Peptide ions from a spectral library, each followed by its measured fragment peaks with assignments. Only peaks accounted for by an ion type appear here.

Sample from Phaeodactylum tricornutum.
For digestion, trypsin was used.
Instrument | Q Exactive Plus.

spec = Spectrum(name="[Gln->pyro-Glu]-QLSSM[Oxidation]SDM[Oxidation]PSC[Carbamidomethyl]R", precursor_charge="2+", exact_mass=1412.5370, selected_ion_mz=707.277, m_z=np.array([101.071,175.118,197.128,225.122,312.154,335.147,381.175,422.179,519.233,528.209,602.269,666.267,717.294,781.287,804.327,868.323,951.358]), int=np.array([19,35,55,21,13,11,17,8,100,10,27,22,13,12,32,30,8]), ann=["imm Q","y(1)+","a(2)+","b(2)+","b(3)+","y(2)+","b(4)-H2O+","y(3)+","y(4)+","b(5)-H2O+","y(5)-CH4SO+","y(5)+","y(6)-CH4SO+","y(6)+","y(7)-CH4SO+","y(7)+","y(8)-CH4SO+"])
How sure: very high

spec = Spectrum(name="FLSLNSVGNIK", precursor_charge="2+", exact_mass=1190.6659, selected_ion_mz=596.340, m_z=np.array([84.081,86.097,87.056,120.081,129.102,130.086,147.113,172.072,173.128,183.112,200.139,201.123,202.082,228.134,233.165,260.197,261.159,271.141,283.139,285.156,297.155,301.149,315.166,330.181,348.191,357.211,358.173,374.240,402.199,414.234,431.261,443.266,530.331,617.360,714.379,731.404,844.487,913.510,914.495,931.519,1044.606]), int=np.array([4,54,3,100,6,3,7,2,13,2,2,9,2,3,81,4,26,2,2,2,2,3,3,12,9,2,2,5,2,3,22,2,9,13,4,22,10,3,5,46,3]), ann=["imm K-NH3","imm L/I","imm N","imm F","y(1)-H2O+","y(1)-NH3+","y(1)+","internal GN","internal LS-CO","internal LS-H2O","internal LN-CO","internal LS","internal NS","internal LN","a(2)+","y(2)+","b(2)+","internal VGN","internal NSV-H2O","internal GNI","internal SLN-H2O","internal NSV","internal SLN","b(3)-H2O+","b(3)+","y(3)-NH3+","internal NSVG","y(3)+","internal SLNS","y(4)-NH3+","y(4)+","b(4)-H2O+","y(5)+","y(6)+","y(7)-NH3+","y(7)+","y(8)+","y(9)-H2O+","y(9)-NH3+","y(9)+","y(10)+"])
How sure: very high

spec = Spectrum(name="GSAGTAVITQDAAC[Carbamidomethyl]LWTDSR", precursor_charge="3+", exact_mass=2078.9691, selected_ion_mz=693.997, m_z=np.array([143.118,158.092,159.076,159.091,171.113,175.119,185.164,187.144,198.087,212.103,213.159,215.139,230.114,244.093,245.126,262.151,345.140,377.176,427.194,478.227,526.262,664.305,777.385,937.411,1008.456,1079.487,1194.519]), int=np.array([29,9,21,82,20,50,11,25,10,31,16,30,32,27,8,100,18,9,20,37,28,99,41,44,33,24,18]), ann=["internal AV-CO","y(1)-NH3+","internal SA","imm W","internal AV","y(1)+","internal VI-CO","internal IT-CO","b(3)-H2O+","internal TQ-H2O","internal VI","internal IT","internal TQ","internal QD","y(2)-NH3+","y(2)+","internal TQD","y(3)+","b(6)-H2O+","y(4)+","b(7)-H2O+","y(5)+","y(6)+","y(7)+","y(8)+","y(9)+","y(10)+"])
How sure: very high

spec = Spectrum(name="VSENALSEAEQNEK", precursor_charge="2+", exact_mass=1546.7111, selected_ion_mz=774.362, m_z=np.array([129.102,130.086,147.112,158.092,159.112,169.096,186.086,187.107,189.086,199.070,217.081,226.081,244.092,258.143,288.117,297.118,298.138,299.170,313.113,315.128,331.123,372.148,373.170,390.197,402.159,413.166,430.192,473.236,483.221,484.203,500.245,501.229,515.244,518.255,647.297,718.333,829.363,847.375,916.399,917.381,934.407,1029.485,1030.467,1047.490,1118.528,1232.570,1361.615]), int=np.array([10,4,9,6,14,15,12,17,4,9,15,10,14,5,4,8,14,9,5,12,24,5,7,26,29,6,6,5,8,12,7,33,9,19,19,31,6,26,5,7,100,5,5,49,18,14,4]), ann=["y(1)-H2O+","y(1)-NH3+","y(1)+","internal NA-CO","a(2)+","b(2)-H2O+","internal NA","b(2)+","internal SE-CO","internal SE-H2O","internal SE","internal EN-H2O","internal EN","y(2)-H2O+","internal SEA","internal ENA-H2O","b(3)-H2O+","internal NAL","internal SEN-H2O","internal ENA","internal SEN","internal EQN","y(3)-NH3+","y(3)+","internal SENA","b(4)-NH3+","b(4)+","a(5)+","b(5)-H2O+","b(5)-NH3+","y(4)-H2O+","b(5)+","y(9)-H2O++","y(4)+","y(5)+","y(6)+","y(7)-H2O+","y(7)+","y(8)-H2O+","y(8)-NH3+","y(8)+","y(9)-H2O+","b(10)+","y(9)+","y(10)+","y(11)+","y(12)+"])
How sure: very high

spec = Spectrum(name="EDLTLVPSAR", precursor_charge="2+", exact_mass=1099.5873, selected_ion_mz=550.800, m_z=np.array([84.045,86.097,88.039,102.055,158.092,159.077,169.133,175.118,187.144,197.128,215.138,217.081,227.066,245.076,413.212,430.240,441.196,529.308,642.393,743.439,856.517]), int=np.array([9,100,3,9,4,3,5,19,6,8,8,4,7,14,7,37,9,19,17,17,5]), ann=["imm E-H2O","imm L/I","imm D","a(1)+","y(1)-NH3+","internal SA","internal VP-CO","y(1)+","internal LT-CO","internal VP","internal LT","a(2)+","b(2)-H2O+","b(2)+","y(4)-NH3+","y(4)+","b(4)-H2O+","y(5)+","y(6)+","y(7)+","y(8)+"])
How sure: very high